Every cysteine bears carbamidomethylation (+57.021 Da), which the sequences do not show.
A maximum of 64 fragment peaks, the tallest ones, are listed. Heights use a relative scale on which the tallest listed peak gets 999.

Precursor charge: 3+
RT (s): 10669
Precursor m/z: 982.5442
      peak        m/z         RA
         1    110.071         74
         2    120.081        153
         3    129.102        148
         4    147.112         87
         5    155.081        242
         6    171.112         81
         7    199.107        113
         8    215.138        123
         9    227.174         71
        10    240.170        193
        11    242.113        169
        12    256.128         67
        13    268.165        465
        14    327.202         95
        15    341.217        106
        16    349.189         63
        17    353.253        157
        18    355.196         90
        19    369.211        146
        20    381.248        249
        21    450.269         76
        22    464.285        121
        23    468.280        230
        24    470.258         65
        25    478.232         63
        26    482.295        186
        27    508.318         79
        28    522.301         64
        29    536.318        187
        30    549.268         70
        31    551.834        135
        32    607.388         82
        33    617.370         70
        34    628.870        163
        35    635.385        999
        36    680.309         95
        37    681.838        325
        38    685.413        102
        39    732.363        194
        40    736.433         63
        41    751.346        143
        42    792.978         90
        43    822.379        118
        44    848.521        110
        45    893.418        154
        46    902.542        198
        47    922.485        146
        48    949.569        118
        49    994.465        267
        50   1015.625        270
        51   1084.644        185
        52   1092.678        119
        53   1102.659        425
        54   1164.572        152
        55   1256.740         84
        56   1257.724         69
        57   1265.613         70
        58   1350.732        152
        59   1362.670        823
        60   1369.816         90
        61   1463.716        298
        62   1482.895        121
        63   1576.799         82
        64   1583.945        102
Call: LLTHAVPGLLSPGLITPTGITAAAMAEAMK (0.99)
Molecular formula: C132H225N33O38S2
Explained intensity: 84%
Cleavages seen: 21 of 29
Observed mass: 2944.611 Da
Order taken from the database: T3-A5, P7-L9, P12-G13, G19-I20, A28-M29
Assigned peaks: 110.07 = immonium H | 129.10 = y1-H2O+ | 147.11 = y1+ | 155.08 = PG internal | 171.11 = AV internal | 199.11 = TP internal | 215.14 = LT internal | 227.17 = b2+ | 242.11 = SPG internal | 256.13 = PTG internal | 268.17 = AVP internal | 349.19 = y3+ | 355.20 = LSPG internal | 369.21 = PTGI internal | 381.25 = PGLL internal | 468.28 = PGLLS internal | 470.26 = PTGIT internal | 478.23 = y4+ | 482.30 = PGLIT internal | 508.32 = b10++ | 536.32 = b5+ | 549.27 = y5+ | 551.83 = b11++ | 607.39 = a6+ | 617.37 = b6-H2O+ | 628.87 = b13++ | 635.39 = b6+ | 680.31 = y6+ | 681.84 = y14++ | 685.41 = b14++ | 732.36 = y15++ | 751.35 = y7+ | 822.38 = y8+ | 893.42 = y9+ | 902.54 = b9+ | 922.49 = y19++ | 994.47 = y10+ | 1015.63 = b10+ | 1084.64 = b11-H2O+ | 1102.66 = b11+ | 1164.57 = y12+ | 1256.74 = b13+ | 1265.61 = y13+ | 1362.67 = y14+ | 1369.82 = b14+ | 1463.72 = y15+ | 1482.90 = b15+ | 1576.80 = y16+ | 1583.95 = b16+

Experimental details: Biological source: Homo sapiens. The sample: method: strong cation exchange fractionation; extract: strong cation exchange peptide fraction; fraction: SCX fraction X. The proteins had been digested by trypsin. The method of fragmentation was HCD.